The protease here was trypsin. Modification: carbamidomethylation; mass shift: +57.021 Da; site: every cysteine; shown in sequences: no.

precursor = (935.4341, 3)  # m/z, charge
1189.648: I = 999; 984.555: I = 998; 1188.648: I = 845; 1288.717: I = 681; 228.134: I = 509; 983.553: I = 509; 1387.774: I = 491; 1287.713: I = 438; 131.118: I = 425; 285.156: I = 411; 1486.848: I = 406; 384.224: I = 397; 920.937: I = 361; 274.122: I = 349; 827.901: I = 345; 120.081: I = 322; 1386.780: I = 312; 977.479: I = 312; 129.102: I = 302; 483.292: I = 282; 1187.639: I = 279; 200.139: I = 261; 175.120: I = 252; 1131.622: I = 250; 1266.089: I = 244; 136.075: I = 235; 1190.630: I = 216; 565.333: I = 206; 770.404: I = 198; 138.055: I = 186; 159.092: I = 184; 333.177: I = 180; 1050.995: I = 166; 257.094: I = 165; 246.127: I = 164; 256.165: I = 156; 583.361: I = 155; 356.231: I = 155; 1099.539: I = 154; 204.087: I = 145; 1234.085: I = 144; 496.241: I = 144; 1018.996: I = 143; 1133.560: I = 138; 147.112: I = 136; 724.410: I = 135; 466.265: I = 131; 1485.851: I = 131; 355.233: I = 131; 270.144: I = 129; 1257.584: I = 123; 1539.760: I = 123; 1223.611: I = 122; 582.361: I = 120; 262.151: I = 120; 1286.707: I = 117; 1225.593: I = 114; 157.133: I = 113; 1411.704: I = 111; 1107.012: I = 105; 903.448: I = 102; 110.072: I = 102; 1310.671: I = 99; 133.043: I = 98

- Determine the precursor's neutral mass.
  The expression (m/z − 1.00728) × 3 evaluates to 2803.280 Da.

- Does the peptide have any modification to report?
  Yes. Modification(s): oxidation on M7.

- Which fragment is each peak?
  y1-H2O 129.102
immonium C(cam) 133.043
immonium Y 136.075
y1 147.112
immonium W 159.092
a2 246.127
b2 274.122
y3 333.177
y4 496.241
y14 2+ 827.901
y15 2+ 920.937
y16 2+ 977.479
y17-CH4SO 2+ 1018.996
y17 2+ 1050.995
y21-CH4SO 2+ 1234.085
y21-NH3 2+ 1257.584
y21 2+ 1266.089
y12 1411.704
y13 1539.760

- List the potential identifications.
  LCSNTQM[Oxidation]LWDQTSSEIREIYGEK
ID confidence: almost certain
Also possible: none found
Likely co-fragmented peptide: NIGVVVVGFPATPIIESR, charge 2, m/z 934.54; its peaks: y1 175.120, b2 228.134, y2 262.151, b3 285.156, b4 384.224, b5 483.292, b6 582.361, y9 983.553, y11 1187.639, y12 1286.707